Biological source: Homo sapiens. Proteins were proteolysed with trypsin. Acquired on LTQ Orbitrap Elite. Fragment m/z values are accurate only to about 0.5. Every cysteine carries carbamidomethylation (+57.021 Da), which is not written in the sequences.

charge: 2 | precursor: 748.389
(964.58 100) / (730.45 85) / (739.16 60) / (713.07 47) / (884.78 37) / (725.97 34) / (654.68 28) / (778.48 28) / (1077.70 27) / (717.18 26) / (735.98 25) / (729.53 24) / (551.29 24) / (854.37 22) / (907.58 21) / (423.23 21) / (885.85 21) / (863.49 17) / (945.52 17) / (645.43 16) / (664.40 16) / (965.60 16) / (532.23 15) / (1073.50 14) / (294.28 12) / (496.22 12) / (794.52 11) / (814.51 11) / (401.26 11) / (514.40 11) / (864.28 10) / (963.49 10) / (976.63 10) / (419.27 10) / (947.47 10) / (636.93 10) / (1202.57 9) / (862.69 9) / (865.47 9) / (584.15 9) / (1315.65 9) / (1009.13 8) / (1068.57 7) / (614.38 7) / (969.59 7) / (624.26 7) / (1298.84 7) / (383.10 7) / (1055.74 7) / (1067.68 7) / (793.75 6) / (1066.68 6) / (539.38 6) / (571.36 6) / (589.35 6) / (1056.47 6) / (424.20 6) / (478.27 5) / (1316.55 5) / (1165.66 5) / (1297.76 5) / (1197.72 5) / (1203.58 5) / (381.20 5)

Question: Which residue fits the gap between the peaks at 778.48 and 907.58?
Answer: Difference 129.10, in line with glutamate (E) (residue mass 129.04).

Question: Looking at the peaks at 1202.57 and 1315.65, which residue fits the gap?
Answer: The difference is 113.08, which corresponds to leucine or isoleucine (L/I), residue mass 113.08.

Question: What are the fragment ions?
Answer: [(964.58, "y8"), (739.16, "p-H2O^2"), (778.48, "y6"), (1077.70, "y9"), (551.29, "y4"), (907.58, "y7"), (423.23, "y3"), (945.52, "b9"), (664.40, "y5"), (965.60, "y8 13C"), (532.23, "b5"), (1073.50, "b10"), (294.28, "y2"), (401.26, "b4-H2O"), (514.40, "b5-H2O"), (419.27, "b4"), (1202.57, "b11"), (1315.65, "b12"), (539.38, "y9^2"), (571.36, "b6-H2O"), (589.35, "b6"), (1056.47, "b10-NH3"), (424.20, "y3 13C"), (1316.55, "b12 13C"), (1297.76, "b12-H2O"), (1203.58, "b11 13C")]

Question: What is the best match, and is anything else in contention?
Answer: STTELGENLQELR[Label:13C(6)] (confidence 99%)

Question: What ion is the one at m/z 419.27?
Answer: The ion b4 accounts for m/z 419.27: the first 4 residues (STTE), charge 1+.

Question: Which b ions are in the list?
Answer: b4, b5, b6, b9, b10, b11 and b12.

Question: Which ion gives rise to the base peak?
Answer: The peak at m/z 964.58 is the ion y8, which here means the last 8 residues (GENLQELR), charge 1+.

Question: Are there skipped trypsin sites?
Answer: Zero.